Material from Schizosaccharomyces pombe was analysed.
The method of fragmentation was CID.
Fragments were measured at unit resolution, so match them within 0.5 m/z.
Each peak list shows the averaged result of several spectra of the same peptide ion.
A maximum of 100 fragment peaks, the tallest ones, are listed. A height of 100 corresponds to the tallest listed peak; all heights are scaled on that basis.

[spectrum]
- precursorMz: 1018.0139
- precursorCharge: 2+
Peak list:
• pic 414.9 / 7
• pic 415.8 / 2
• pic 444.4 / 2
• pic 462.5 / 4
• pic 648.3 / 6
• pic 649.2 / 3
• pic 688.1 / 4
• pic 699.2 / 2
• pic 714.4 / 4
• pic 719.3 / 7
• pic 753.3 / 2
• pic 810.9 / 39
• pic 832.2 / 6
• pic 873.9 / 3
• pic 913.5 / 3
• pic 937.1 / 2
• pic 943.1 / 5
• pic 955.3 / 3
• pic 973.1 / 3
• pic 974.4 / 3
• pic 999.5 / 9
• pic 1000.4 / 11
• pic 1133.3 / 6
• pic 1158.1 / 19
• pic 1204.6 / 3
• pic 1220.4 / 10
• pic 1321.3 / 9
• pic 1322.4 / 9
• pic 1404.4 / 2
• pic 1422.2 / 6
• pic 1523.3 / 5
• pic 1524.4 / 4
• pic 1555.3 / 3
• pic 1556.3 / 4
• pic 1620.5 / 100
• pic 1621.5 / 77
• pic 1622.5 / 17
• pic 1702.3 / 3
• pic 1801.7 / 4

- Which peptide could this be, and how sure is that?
  MGLLPTTTSDWLAWEVSK
Match confidence: very strong
Alternatives: none found

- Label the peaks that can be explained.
  414.9 [b4]; 415.8 [b4 isotope]; 648.3 [y5]; 649.2 [y5 isotope]; 719.3 [y6]; 753.3 [y13-18^2+]; 810.9 [y14^2+]; 832.2 [y7]; 1000.4 [y8-18]; 1133.3 [y9]; 1220.4 [y10]; 1321.3 [y11]; 1322.4 [y11 isotope]; 1404.4 [y12-18]; 1523.3 [y13]; 1524.4 [y13 isotope]; 1620.5 [y14]; 1621.5 [y14 isotope]; 1801.7 [b16]